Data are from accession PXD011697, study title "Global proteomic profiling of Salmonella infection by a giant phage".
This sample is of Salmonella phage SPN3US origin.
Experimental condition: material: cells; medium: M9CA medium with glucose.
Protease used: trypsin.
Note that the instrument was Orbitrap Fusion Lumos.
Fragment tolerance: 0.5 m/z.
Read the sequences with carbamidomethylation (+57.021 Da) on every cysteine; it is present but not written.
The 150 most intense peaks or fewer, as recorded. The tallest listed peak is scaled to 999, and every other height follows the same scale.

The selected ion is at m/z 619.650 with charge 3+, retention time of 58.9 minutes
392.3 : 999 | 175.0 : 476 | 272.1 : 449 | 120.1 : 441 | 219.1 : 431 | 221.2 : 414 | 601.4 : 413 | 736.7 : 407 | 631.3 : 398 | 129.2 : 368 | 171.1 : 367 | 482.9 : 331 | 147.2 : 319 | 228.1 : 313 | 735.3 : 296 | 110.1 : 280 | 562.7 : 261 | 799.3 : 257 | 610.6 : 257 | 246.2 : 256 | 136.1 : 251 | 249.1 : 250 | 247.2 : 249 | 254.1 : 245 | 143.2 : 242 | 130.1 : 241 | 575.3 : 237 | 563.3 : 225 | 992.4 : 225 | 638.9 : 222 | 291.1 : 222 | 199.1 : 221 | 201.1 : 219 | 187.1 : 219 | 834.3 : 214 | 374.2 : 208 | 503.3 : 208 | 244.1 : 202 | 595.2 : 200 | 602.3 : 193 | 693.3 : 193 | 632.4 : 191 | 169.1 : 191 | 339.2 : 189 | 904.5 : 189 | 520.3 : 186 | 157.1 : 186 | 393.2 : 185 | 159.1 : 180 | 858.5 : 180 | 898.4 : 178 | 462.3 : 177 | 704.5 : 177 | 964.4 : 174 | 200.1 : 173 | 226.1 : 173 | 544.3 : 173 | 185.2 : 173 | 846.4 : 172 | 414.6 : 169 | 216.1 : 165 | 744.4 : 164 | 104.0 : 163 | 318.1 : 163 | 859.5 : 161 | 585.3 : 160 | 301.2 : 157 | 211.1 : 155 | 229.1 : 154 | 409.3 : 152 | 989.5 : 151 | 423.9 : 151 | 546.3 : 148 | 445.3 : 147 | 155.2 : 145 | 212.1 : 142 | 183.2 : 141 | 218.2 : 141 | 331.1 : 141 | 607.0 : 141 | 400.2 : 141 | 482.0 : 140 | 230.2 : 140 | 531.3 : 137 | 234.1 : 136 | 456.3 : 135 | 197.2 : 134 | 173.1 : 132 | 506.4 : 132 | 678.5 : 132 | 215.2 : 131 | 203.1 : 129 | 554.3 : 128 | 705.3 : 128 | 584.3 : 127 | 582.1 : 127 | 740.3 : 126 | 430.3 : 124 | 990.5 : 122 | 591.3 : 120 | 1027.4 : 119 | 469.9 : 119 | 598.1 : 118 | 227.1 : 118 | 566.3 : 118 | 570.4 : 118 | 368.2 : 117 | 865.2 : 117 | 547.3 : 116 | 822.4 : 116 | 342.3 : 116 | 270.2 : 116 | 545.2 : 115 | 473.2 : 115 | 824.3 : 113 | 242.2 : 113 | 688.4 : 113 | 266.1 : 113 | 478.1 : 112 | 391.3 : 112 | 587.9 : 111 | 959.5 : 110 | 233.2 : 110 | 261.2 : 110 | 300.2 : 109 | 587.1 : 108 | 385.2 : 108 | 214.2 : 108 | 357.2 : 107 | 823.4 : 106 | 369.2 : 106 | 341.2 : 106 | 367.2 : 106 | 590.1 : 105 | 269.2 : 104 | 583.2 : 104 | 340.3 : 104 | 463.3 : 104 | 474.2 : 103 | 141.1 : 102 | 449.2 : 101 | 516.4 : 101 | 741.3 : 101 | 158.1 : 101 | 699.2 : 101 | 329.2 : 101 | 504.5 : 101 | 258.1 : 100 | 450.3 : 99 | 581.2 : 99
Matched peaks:
- 175.0: y1 +R
- 409.3: y3 +AY
- 595.2: y5 +GE
- 799.3: y7 +GM(ox)
- 898.4: y8 +V
- 506.4: y9^2+ +I
- 570.4: y10^2+ +Q
- 638.9: y11^2+ +H
- 688.4: y12^2+ +V
- 736.7: y13^2+ +P
- 171.1: b2 +(+26)-SG
- 272.1: b3 +T
- 385.2: b4 +L
- 846.4: b8
- 423.9: b8^2+
- 959.5: b9 +I
- 110.1: immonium H
- 136.1: immonium Y
What it could be:
  (+26)-SGTLPVHQIVGM(ox)GEAYR: fairly confident, 90%
Mods: an acetaldehyde adduct on the N-terminus and oxidation on M12; Calculated mass: 1855.9251 Da; Explained intensity: 15%; Backbone bonds with an ion: 12 of 16